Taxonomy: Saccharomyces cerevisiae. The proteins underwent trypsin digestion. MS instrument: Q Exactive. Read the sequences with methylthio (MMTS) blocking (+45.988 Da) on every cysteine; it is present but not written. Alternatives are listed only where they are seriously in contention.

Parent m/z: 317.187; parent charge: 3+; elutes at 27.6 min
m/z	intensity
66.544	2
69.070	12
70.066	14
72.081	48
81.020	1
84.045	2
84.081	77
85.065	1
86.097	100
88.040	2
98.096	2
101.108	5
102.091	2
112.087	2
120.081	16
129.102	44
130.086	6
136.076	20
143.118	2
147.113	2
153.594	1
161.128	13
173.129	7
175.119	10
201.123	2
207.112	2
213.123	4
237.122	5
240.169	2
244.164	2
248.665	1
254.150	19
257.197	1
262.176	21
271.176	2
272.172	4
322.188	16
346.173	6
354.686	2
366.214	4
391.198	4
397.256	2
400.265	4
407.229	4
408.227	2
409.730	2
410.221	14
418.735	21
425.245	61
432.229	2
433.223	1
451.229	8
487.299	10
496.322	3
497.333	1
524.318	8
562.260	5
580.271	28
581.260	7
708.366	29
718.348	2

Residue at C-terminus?
The residue is arginine (R).

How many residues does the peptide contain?
7 residues.

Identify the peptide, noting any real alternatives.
{"IKKEEFR": "high"}

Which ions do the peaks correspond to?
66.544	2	?
69.070	12	?
70.066	14	?
72.081	48	?
81.020	1	?
84.045	2	imm(E-H2O)
84.081	77	imm(K-NH3)
85.065	1	?
86.097	100	imm(L/I)
88.040	2	?
98.096	2	?
101.108	5	imm(K)
102.091	2	?
112.087	2	imm(R-NH3)
120.081	16	imm(F)
129.102	44	?
130.086	6	?
136.076	20	?
143.118	2	?
147.113	2	?
153.594	1	?
161.128	13	?
173.129	7	?
175.119	10	y1
201.123	2	?
207.112	2	?
213.123	4	?
237.122	5	?
240.169	2	?
244.164	2	?
248.665	1	?
254.150	19	?
257.197	1	?
262.176	21	?
271.176	2	?
272.172	4	?
322.188	16	y2
346.173	6	y5-NH3++
354.686	2	y5++
366.214	4	?
391.198	4	?
397.256	2	?
400.265	4	?
407.229	4	?
408.227	2	?
409.730	2	y6-H2O++
410.221	14	y6-NH3++
418.735	21	y6++
425.245	61	?
432.229	2	?
433.223	1	y3-H2O
451.229	8	y3
487.299	10	?
496.322	3	?
497.333	1	?
524.318	8	?
562.260	5	y4-H2O
580.271	28	y4
581.260	7	?
708.366	29	y5
718.348	2	?

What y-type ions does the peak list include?
y1, y2, y3, y4, y5 and y6.

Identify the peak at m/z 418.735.
The ion observed at m/z 418.735 is y6++. It represents the last 6 residues (KKEEFR), charge 2+.

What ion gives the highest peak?
That peak, m/z 86.097, is imm(L/I): the immonium ion of leucine or isoleucine.

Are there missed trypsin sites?
The sequence shows 2: after K2 and K3.